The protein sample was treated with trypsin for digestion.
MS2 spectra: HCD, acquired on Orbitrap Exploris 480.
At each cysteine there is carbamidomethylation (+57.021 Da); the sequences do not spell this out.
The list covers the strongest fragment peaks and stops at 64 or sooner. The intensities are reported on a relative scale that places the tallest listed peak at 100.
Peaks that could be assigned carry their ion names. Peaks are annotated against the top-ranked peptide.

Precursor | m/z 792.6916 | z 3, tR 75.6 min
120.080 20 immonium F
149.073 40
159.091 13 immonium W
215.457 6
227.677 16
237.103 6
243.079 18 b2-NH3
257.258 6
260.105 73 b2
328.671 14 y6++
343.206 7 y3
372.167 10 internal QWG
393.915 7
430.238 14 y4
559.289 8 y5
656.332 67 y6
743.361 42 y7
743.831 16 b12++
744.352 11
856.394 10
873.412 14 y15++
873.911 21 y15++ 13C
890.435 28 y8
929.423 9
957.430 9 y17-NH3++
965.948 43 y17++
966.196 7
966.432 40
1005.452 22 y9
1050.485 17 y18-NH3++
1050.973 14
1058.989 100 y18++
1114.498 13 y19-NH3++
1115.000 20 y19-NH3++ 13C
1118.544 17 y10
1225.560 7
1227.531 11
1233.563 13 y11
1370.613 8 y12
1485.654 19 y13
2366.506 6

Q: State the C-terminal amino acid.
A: That is arginine (R).

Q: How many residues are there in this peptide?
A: 20 amino acid residues.

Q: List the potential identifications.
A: MQWGQFIDHDLDFSPESPAR (prob. 0.99)

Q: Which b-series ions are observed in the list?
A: b2 and b12.

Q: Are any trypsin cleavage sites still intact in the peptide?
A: None present.

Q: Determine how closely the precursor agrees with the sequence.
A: -4.7 ppm, based on a calculated m/z of 792.6953.

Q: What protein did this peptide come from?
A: Eosinophil peroxidase (EPX, P11678), residues 225 to 244.